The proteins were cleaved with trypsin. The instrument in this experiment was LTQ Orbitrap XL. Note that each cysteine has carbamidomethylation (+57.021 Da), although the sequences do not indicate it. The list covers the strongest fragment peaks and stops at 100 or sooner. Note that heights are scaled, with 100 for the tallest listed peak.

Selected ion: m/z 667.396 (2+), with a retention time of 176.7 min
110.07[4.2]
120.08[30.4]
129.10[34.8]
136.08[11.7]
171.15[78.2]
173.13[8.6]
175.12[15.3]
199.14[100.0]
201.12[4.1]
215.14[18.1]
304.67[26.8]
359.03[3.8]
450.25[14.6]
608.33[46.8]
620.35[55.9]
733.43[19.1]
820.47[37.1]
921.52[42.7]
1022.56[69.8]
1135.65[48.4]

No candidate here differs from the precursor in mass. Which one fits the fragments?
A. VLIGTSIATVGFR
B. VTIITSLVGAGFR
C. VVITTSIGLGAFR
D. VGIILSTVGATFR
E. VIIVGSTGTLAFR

Result: C, VVITTSIGLGAFR. How many b and y ions does each candidate match? 1 for A, 3 for B, 9 for C, 1 for D and 1 for E.

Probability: 99%
Ion assignments: 199.14 is b2, 171.15 is a2, 1022.56 is y10, 620.35 is y6, 1135.65 is y11, 921.52 is y9, 820.47 is y8, 120.08 is imm. F, 733.43 is y7, 215.14 is internal IT, 175.12 is y1, 450.25 is y4, 173.13 is internal SI-CO, 201.12 is internal SI